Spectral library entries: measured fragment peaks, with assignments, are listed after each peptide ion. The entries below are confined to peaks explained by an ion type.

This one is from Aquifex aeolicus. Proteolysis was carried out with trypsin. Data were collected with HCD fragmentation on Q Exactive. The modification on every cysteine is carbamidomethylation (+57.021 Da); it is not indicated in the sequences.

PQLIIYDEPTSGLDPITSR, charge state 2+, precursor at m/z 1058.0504
175.118 12 y1
198.123 6 a2
215.139 5 internal IT
226.118 81 b2
227.176 4 internal LI
242.149 6 internal QL
245.078 4 internal DE
262.151 6 y2
339.203 87 b3
363.197 5 y3
424.293 25 a4
452.287 68 b4
537.375 10 a5
565.370 25 b5
573.336 100 y5
685.327 8 y13-H2O++
688.360 12 y6
728.431 9 b6
832.410 5 y15++
843.458 10 b7
927.487 5 y9-H2O
972.508 6 b8
1049.541 7 parent-NH3++
1143.598 63 y11
1254.640 5 y12-H2O
1272.638 29 y12
1387.669 36 y13
1550.731 75 y14
1663.826 54 y15
1776.907 23 y16
1889.961 14 y17
Match probability: 0.99

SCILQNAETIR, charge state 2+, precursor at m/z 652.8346
175.119 13 y1
199.180 4 internal IL-CO
220.075 11 a2
227.175 3 internal IL
242.150 4 internal LQ
243.109 1 internal QN
246.126 6 internal CI-CO
248.070 97 b2
271.175 1 y2-NH3
274.122 3 internal CI
288.204 4 y2
333.159 2 a3
343.144 2 b3-H2O
355.235 2 internal ILQ
361.153 43 b3
372.223 1 y3-NH3
387.204 1 internal CIL
389.250 11 y3
407.213 2 y7-H2O++
416.222 1 y7++
446.241 2 a4
456.226 1 b4-H2O
474.237 6 b4
518.293 11 y4
589.330 15 y5
602.298 1 b5
686.350 3 y6-NH3
699.307 1 b6-NH3
703.372 52 y6
813.423 7 y7-H2O
814.405 15 y7-NH3
831.431 77 y7
926.509 1 y8-H2O
927.492 6 y8-NH3
944.514 100 y8
1040.572 5 y9-NH3
1057.599 49 y9
Match probability: 0.99

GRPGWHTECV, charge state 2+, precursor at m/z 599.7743
197.103 43 b2-NH3
214.130 38 b2
278.116 100 y2
346.174 78 b6++
387.690 52 b7-H2O++
396.700 48 b7++
452.218 80 b8-H2O++
461.223 81 b8++
532.728 41 b9-NH3++
541.234 42 b9++
554.285 48 b5
590.770 69 parent-H2O++
691.342 66 b6
921.432 37 b8
985.421 50 y8
Match probability: 0.99

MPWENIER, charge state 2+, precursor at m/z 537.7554
158.092 4 y1-NH3
159.091 14 W immonium
175.119 27 y1
201.105 9 a2
229.099 4 b2
304.161 7 y2
415.193 13 y6-NH3++
417.247 6 y3
423.708 7 y6++
472.235 70 y7++
514.262 5 y4-NH3
531.287 25 y4
642.325 5 y5-H2O
660.331 59 y5
846.409 100 y6
943.461 59 y7
Match probability: 0.99